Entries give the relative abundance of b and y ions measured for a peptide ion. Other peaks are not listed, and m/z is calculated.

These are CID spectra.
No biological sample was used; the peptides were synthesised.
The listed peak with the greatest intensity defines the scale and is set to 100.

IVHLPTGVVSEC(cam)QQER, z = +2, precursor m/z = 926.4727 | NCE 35
<peaks>
304.162 / 1 = y2
350.219 / 24 = b3
409.250 / 1 = b8(2+)
432.220 / 1 = y3
463.303 / 21 = b4
502.300 / 1 = b10(2+)
560.279 / 1 = y4
560.355 / 1 = b5
596.275 / 1 = y10(2+)
646.799 / 1 = y11(2+)
661.403 / 1 = b6
695.325 / 4 = y12(2+)
718.425 / 2 = b7
720.309 / 7 = y5
817.493 / 7 = b8
820.396 / 36 = y14(2+)
839.417 / 1 = b15(2+)
849.352 / 3 = y6
916.561 / 5 = b9
936.384 / 6 = y7
1003.594 / 1 = b10
1035.452 / 9 = y8
1132.636 / 2 = b11
1134.521 / 3 = y9
1191.542 / 4 = y10
1292.590 / 3 = y11
1292.667 / 3 = b12
1389.643 / 100 = y12
1420.725 / 1 = b13
1502.727 / 11 = y13
1639.786 / 1 = y14
1677.827 / 1 = b15
</peaks>

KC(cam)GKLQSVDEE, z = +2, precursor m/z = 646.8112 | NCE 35
<peaks>
277.103 / 7 = y2
289.133 / 8 = b2
294.170 / 1 = b5(2+)
346.154 / 6 = b3
358.200 / 2 = b6(2+)
392.130 / 14 = y3
401.716 / 2 = b7(2+)
451.250 / 10 = b8(2+)
474.238 / 20 = y8(2+)
474.249 / 20 = b4
491.198 / 10 = y4
508.763 / 100 = b9(2+)
573.285 / 56 = b10(2+)
578.230 / 19 = y5
582.764 / 54 = y10(2+)
587.333 / 22 = b5
706.289 / 11 = y6
715.392 / 49 = b6
802.424 / 12 = b7
819.373 / 14 = y7
901.492 / 59 = b8
947.468 / 4 = y8
1004.490 / 29 = y9
1016.519 / 47 = b9
1145.562 / 5 = b10
1164.520 / 85 = y10
</peaks>

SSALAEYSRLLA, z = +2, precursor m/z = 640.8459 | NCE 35
<peaks>
203.139 / 3 = y2
246.108 / 1 = b3
316.223 / 1 = y3
359.193 / 1 = b4
426.235 / 1 = y7(2+)
430.230 / 1 = b5
472.324 / 2 = y4
483.238 / 9 = b9(2+)
518.295 / 1 = y9(2+)
539.780 / 45 = b10(2+)
553.814 / 1 = y10(2+)
559.272 / 4 = b6
559.356 / 4 = y5
596.322 / 100 = b11(2+)
722.336 / 4 = b7
722.420 / 4 = y6
809.368 / 2 = b8
851.462 / 3 = y7
922.499 / 2 = y8
965.469 / 9 = b9
1035.583 / 1 = y9
1078.553 / 37 = b10
1191.637 / 1 = b11
</peaks>

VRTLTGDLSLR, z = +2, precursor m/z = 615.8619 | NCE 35
<peaks>
175.119 / 2 = y1
256.177 / 4 = b2
286.182 / 2 = b5(2+)
288.203 / 3 = y2
302.177 / 1 = y5(2+)
357.224 / 3 = b3
372.206 / 2 = b7(2+)
375.235 / 3 = y3
381.211 / 2 = y7(2+)
470.309 / 10 = b4
472.264 / 4 = b9(2+)
488.277 / 88 = y9(2+)
488.319 / 88 = y4
528.806 / 5 = b10(2+)
566.328 / 10 = y10(2+)
571.356 / 15 = b5
603.346 / 12 = y5
628.378 / 3 = b6
660.367 / 9 = y6
743.405 / 100 = b7
761.415 / 11 = y7
856.489 / 8 = b8
874.499 / 9 = y8
943.521 / 6 = b9
975.547 / 20 = y9
1056.605 / 10 = b10
1131.648 / 1 = y10
</peaks>

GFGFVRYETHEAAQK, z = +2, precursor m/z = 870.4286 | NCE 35
<peaks>
262.119 / 1 = b3
275.171 / 1 = y2
346.208 / 6 = y3
409.187 / 3 = b4
414.214 / 1 = b7(2+)
417.246 / 14 = y4
457.222 / 1 = y8(2+)
508.255 / 3 = b5
529.259 / 6 = b9(2+)
546.288 / 10 = y5
597.788 / 9 = b10(2+)
662.309 / 49 = b11(2+)
664.357 / 15 = b6
683.347 / 26 = y6
697.828 / 73 = b12(2+)
733.347 / 49 = b13(2+)
739.873 / 11 = y12(2+)
768.384 / 11 = y13(2+)
784.395 / 33 = y7
797.376 / 100 = b14(2+)
827.420 / 70 = b7
841.918 / 45 = y14(2+)
913.437 / 6 = y8
956.462 / 33 = b8
1057.510 / 16 = b9
1076.501 / 8 = y9
1194.569 / 25 = b10
1232.602 / 7 = y10
1323.612 / 38 = b11
1331.670 / 4 = y11
1394.649 / 19 = b12
1465.686 / 26 = b13
1478.739 / 2 = y12
1593.745 / 5 = b14
</peaks>

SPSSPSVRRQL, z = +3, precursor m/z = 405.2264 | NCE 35
<peaks>
132.102 / 1 = y1
185.092 / 12 = b2
260.160 / 1 = y2
272.124 / 1 = b3
286.685 / 1 = y4(2+)
336.219 / 1 = y5(2+)
359.156 / 1 = b4
379.735 / 1 = y6(2+)
416.262 / 1 = y3
428.262 / 9 = y7(2+)
471.778 / 15 = y8(2+)
477.759 / 1 = b9(2+)
515.294 / 100 = y9(2+)
541.789 / 1 = b10(2+)
543.241 / 1 = b6
563.820 / 10 = y10(2+)
572.363 / 1 = y4
642.309 / 1 = b7
671.431 / 1 = y5
855.516 / 1 = y7
</peaks>

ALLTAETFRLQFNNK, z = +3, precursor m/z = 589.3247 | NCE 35
<peaks>
185.128 / 4 = b2
261.156 / 1 = y2
298.213 / 3 = b3
375.199 / 1 = y3
382.208 / 1 = y6(2+)
399.260 / 2 = b4
460.259 / 2 = y7(2+)
470.297 / 2 = b5
502.282 / 2 = b9(2+)
522.267 / 14 = y4
533.793 / 3 = y8(2+)
558.824 / 1 = b10(2+)
584.317 / 1 = y9(2+)
599.340 / 1 = b6
622.854 / 2 = b11(2+)
648.838 / 14 = y10(2+)
650.326 / 1 = y5
684.357 / 21 = y11(2+)
696.388 / 1 = b12(2+)
700.388 / 1 = b7
734.881 / 52 = y12(2+)
753.409 / 1 = b13(2+)
763.410 / 1 = y6
791.423 / 100 = y13(2+)
810.431 / 1 = b14(2+)
847.456 / 1 = b8
847.965 / 1 = y14(2+)
919.511 / 1 = y7
1003.557 / 1 = b9
1116.641 / 1 = b10
1244.700 / 1 = b11
</peaks>

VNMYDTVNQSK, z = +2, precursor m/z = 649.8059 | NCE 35
<peaks>
214.119 / 28 = b2
234.145 / 12 = y2
288.161 / 1 = y5(2+)
345.159 / 28 = b3
362.203 / 5 = y3
396.198 / 1 = y7(2+)
476.246 / 63 = y4
508.222 / 18 = b4
543.250 / 24 = y9(2+)
575.315 / 22 = y5
600.272 / 13 = y10(2+)
623.249 / 21 = b5
676.362 / 39 = y6
724.297 / 6 = b6
791.389 / 100 = y7
823.365 / 18 = b7
937.408 / 9 = b8
954.453 / 100 = y8
1065.467 / 12 = b9
1085.493 / 72 = y9
1152.499 / 8 = b10
1199.536 / 1 = y10
</peaks>

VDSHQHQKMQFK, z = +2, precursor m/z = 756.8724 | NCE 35
<peaks>
294.181 / 6 = y2
302.135 / 1 = b3
405.221 / 3 = y6(2+)
422.240 / 3 = y3
439.194 / 3 = b4
480.736 / 1 = b8(2+)
537.779 / 2 = y8(2+)
546.256 / 1 = b9(2+)
553.280 / 10 = y4
567.252 / 9 = b5
606.309 / 6 = y9(2+)
649.825 / 100 = y10(2+)
681.375 / 8 = y5
683.820 / 25 = b11(2+)
704.311 / 9 = b6
707.338 / 4 = y11(2+)
809.434 / 7 = y6
832.370 / 9 = b7
946.493 / 15 = y7
960.465 / 7 = b8
1074.551 / 9 = y8
1091.505 / 2 = b9
1211.610 / 1 = y9
1219.564 / 8 = b10
1366.632 / 1 = b11
</peaks>

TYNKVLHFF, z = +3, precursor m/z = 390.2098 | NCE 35
<peaks>
166.086 / 16 = y1
254.132 / 1 = b4(2+)
265.118 / 9 = b2
282.152 / 1 = y4(2+)
303.666 / 4 = b5(2+)
313.155 / 8 = y2
331.687 / 5 = y5(2+)
360.208 / 5 = b6(2+)
379.161 / 5 = b3
428.737 / 9 = b7(2+)
450.214 / 4 = y3
452.756 / 100 = y7(2+)
502.272 / 11 = b8(2+)
507.256 / 4 = b4
534.287 / 36 = y8(2+)
563.298 / 13 = y4
606.325 / 1 = b5
662.366 / 3 = y5
719.409 / 1 = b6
790.461 / 1 = y6
856.468 / 1 = b7
904.504 / 1 = y7
</peaks>

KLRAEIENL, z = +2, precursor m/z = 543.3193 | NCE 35
<peaks>
235.166 / 1 = b4(2+)
242.186 / 2 = b2
246.145 / 22 = y2
299.687 / 1 = b5(2+)
356.229 / 4 = b6(2+)
375.187 / 5 = y3
398.287 / 10 = b3
420.751 / 29 = b7(2+)
422.730 / 1 = y7(2+)
469.325 / 94 = b4
477.772 / 100 = b8(2+)
479.272 / 5 = y8(2+)
488.271 / 7 = y4
598.367 / 19 = b5
617.314 / 1 = y5
688.351 / 2 = y6
711.451 / 36 = b6
840.494 / 69 = b7
844.452 / 9 = y7
954.537 / 5 = b8
957.536 / 16 = y8
</peaks>

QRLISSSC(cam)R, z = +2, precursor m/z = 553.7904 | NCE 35
<peaks>
175.119 / 22 = y1
255.110 / 2 = y4(2+)
256.171 / 1 = b4(2+)
285.167 / 23 = b2
335.150 / 6 = y2
343.203 / 3 = b6(2+)
355.169 / 2 = y6(2+)
398.251 / 10 = b3
422.182 / 24 = y3
466.735 / 7 = b8(2+)
489.761 / 57 = y8(2+)
509.214 / 36 = y4
511.335 / 55 = b4
596.246 / 84 = y5
598.367 / 16 = b5
685.399 / 13 = b6
709.330 / 40 = y6
772.431 / 16 = b7
822.414 / 100 = y7
932.462 / 36 = b8
978.515 / 6 = y8
</peaks>

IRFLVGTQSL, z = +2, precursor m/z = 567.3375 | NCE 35
<peaks>
219.134 / 18 = y2
270.192 / 13 = b2
315.210 / 1 = b5(2+)
347.193 / 10 = y3
394.245 / 2 = b7(2+)
417.261 / 3 = b3
448.240 / 4 = y4
458.274 / 9 = b8(2+)
501.790 / 58 = b9(2+)
505.262 / 43 = y5
510.795 / 4 = y9(2+)
530.345 / 33 = b4
604.330 / 27 = y6
629.413 / 100 = b5
686.435 / 9 = b6
717.414 / 2 = y7
787.482 / 27 = b7
864.483 / 20 = y8
915.541 / 41 = b8
1002.573 / 5 = b9
1020.584 / 1 = y9
</peaks>

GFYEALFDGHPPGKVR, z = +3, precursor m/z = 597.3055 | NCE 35
<peaks>
175.119 / 1 = y1
205.097 / 4 = b2
274.187 / 1 = y2
278.682 / 1 = y5(2+)
327.208 / 8 = y6(2+)
368.160 / 6 = b3
395.738 / 2 = y7(2+)
402.282 / 1 = y3
424.248 / 8 = y8(2+)
459.304 / 1 = y4
481.762 / 15 = y9(2+)
497.203 / 5 = b4
555.296 / 39 = y10(2+)
568.240 / 10 = b5
569.254 / 4 = b10(2+)
611.838 / 45 = y11(2+)
647.357 / 68 = y12(2+)
653.409 / 8 = y6
681.324 / 13 = b6
694.817 / 1 = b13(2+)
711.878 / 58 = y13(2+)
758.865 / 1 = b14(2+)
790.468 / 1 = y7
793.410 / 100 = y14(2+)
808.399 / 1 = b15(2+)
828.393 / 5 = b7
847.490 / 1 = y8
943.420 / 2 = b8
962.517 / 1 = y9
1000.441 / 1 = b9
1109.585 / 1 = y10
1137.500 / 3 = b10
1234.553 / 1 = b11
1293.706 / 1 = y12
</peaks>